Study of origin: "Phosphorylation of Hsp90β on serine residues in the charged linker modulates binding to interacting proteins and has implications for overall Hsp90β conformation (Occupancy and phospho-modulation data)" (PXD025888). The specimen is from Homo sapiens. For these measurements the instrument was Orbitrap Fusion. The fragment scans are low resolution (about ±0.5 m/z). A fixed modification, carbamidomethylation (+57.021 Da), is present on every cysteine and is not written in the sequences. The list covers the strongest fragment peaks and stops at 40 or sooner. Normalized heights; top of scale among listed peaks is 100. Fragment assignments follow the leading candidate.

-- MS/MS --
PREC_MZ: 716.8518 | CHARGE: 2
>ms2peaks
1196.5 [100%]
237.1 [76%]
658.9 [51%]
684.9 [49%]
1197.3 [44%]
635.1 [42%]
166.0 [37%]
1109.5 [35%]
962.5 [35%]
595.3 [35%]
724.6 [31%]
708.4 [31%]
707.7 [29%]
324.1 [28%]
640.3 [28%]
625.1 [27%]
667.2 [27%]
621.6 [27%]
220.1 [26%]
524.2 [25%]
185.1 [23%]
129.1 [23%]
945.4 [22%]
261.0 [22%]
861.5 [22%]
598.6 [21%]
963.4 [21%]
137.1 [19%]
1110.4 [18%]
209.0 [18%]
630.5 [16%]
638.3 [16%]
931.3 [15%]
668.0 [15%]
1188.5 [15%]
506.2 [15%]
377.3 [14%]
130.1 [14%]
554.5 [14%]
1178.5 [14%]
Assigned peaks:
y10: 1196.5
b2: 237.1
y10 isotope: 1197.3
y9: 1109.5
y8: 962.5
y5: 595.3
y6: 724.6
p-H2O(2+): 707.7
b3: 324.1
y11(2+): 667.2
y4: 524.2
y1: 185.1
y8-NH3: 945.4
y7: 861.5
y8 isotope: 963.4
y9 isotope: 1110.4
a2: 209.0
y4-H2O: 506.2
y10-H2O: 1178.5
ID: VHSFTHEAPNQR(+10)
Estimated probability: 0.99
Theoretical neutral mass: 1431.6883 Da
Mass error: +0.5 ppm
Intensity explained: 54%
Backbone bonds with an ion: 9 of 11
Protein: tRNA (34-2'-O)-methyltransferase regulator WDR6 (WDR6, Q9NNW5)
Species: Homo sapiens
Residues whose order the peaks leave open: P9-Q11